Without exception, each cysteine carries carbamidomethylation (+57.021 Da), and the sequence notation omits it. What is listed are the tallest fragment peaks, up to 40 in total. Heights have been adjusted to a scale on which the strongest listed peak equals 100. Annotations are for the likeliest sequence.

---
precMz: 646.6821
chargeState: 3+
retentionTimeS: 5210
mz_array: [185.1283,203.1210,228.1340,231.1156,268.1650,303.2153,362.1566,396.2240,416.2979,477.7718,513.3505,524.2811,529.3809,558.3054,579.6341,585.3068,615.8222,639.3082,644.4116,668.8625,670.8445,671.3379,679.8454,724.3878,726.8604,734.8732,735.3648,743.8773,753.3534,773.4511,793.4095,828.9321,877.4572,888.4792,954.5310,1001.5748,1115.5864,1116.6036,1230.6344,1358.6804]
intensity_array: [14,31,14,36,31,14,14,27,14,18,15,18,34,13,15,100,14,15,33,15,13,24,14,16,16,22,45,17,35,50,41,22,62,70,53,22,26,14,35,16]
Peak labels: y_2 (303.2153); y_3 (416.2979); y_4 (529.3809); y_5 (644.4116); y_6 (773.4511); y_7 (888.4792); y_8 (1001.5748); y_9^2 (558.3054); y_10 (1230.6344); y_10^2 (615.8222); y_11 (1358.6804); y_11^2 (679.8454); y_12^2 (743.8773); y_13^2 (793.4095); y_14^2 (828.9321); y_15^2 (877.4572); y_15^3 (585.3068); b_2 (185.1283); y_11-18^2 (670.8445); y_11-17^2 (671.3379); y_12-18^2 (734.8732); y_12-17^2 (735.3648); int. VQ (228.1340); int. PAV (268.1650); int. PAVQ (396.2240); int. PAVQQ (524.2811); int. PAVQQN[Deamidated] (639.3082)
Suggested sequence: ALPAVQQN[Deamidated]NLDEDLIRK
Posterior probability: 90%
Next best: ALPAVQQNN[Deamidated]LDEDLIRK, probability 10%
Share of listed intensity explained: 72%
Organism: Homo sapiens
Neutral mass: 1937.024 Da
Residues the ladder does not order: A1-L2, R16-K17

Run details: organism=Homo sapiens. Sample details: run type: fraction series; material: cell lysate tryptic digest; method: 2D SCX-RP UHPLC-MS/MS, long gradients; fraction: SCX 50 mM salt step. Protein cleavage by trypsin. Precursor fragmentation: HCD.